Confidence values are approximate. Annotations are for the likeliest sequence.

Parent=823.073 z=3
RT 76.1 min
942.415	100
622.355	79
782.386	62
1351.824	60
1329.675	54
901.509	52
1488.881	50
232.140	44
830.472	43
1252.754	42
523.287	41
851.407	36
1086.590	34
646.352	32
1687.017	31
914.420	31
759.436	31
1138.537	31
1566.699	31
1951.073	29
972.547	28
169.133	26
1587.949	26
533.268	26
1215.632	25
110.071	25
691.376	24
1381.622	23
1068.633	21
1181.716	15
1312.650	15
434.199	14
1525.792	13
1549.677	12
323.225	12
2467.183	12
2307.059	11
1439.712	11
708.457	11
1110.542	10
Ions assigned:
232.140,y2
434.199,y4
533.268,y5
646.352,y6
759.436,y7
830.472,y8
901.509,y9
972.547,y10
1086.590,y11
1215.632,y12
1329.675,y13
1525.792,y15
523.287,b2
622.355,b3
782.386,b4
942.415,b5
1138.537,b7
1381.622,b9
1566.699,b11
1312.650,y13-17
914.420,y17-18^2+
1549.677,b11-17
1110.542,a7
Best match: [TMTpro]-SMVC[Carbamidomethyl]C[Carbamidomethyl]PVNENAAALIVSDGR (0.99)
PTMs: a TMTpro tag on the N-terminus, carbamidomethylation on C4 and carbamidomethylation on C5 | Formula: C95[13C]7H172N28[15N]2O34S3 | Monoisotopic mass: 2466.1990 Da | Intensity explained: 65% | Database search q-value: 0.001 | Source protein: WD repeat domain 11 (Wdr11, A0A8I6ACB1) | Organism: Rattus norvegicus | Observed mass: 2466.197 Da | Cleavage: one end was not made by the enzyme | Order not fixed by the main ion series: S1-M2, P6-V7, S17-D18, G19-R20

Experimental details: The sample material stems from Rattus norvegicus. Experimental condition: material: hippocampus; time: aged (70 weeks old at start); tmt mix: ethanol gavage and water gavage rats; fraction: 23. Cleaved with trypsin. Recorded on Q Exactive HF.